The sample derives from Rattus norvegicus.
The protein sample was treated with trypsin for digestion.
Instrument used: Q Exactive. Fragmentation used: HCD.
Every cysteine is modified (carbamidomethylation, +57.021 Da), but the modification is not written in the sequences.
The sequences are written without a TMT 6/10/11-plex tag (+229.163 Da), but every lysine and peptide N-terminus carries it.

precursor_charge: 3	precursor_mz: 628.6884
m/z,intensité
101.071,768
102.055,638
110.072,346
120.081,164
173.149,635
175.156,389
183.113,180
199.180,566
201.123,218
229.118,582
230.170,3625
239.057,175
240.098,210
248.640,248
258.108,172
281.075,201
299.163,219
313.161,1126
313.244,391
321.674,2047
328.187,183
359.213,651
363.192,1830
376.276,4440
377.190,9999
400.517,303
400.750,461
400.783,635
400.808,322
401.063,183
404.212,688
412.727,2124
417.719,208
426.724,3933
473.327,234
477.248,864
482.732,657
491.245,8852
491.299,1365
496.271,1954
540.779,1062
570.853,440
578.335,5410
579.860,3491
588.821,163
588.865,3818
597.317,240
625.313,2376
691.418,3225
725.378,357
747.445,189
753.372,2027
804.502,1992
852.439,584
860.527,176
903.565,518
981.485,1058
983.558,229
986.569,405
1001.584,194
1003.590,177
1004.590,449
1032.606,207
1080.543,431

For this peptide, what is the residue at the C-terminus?
Lysine [K].

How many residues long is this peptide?
12 residues.

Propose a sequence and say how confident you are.
EHEQVEVLLSDK 0.99

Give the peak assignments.
imm(Q) at 101.071 | imm(E) at 102.055 | imm(H) at 110.072 | internal LS-H2O at 183.113 | internal LS at 201.123 | internal VE at 229.118 | intact tag at 230.170 | internal EQ-H2O at 240.098 | b2++ at 248.640 | internal EQ at 258.108 | b3++ at 313.161 | internal VEV at 328.187 | b1 at 359.213 | y1 at 376.276 | b4++ at 377.190 | b5-H2O++ at 417.719 | b5++ at 426.724 | b6-NH3++ at 482.732 | b6++ at 491.245 | y2 at 491.299 | b2 at 496.271 | b7++ at 540.779 | y3 at 578.335 | b8++ at 597.317 | b3 at 625.313 | y4 at 691.418 | a4 at 725.378 | b4 at 753.372 | y5 at 804.502 | b5 at 852.439 | y6 at 903.565 | b6 at 981.485 | y7 at 1032.606 | b7 at 1080.543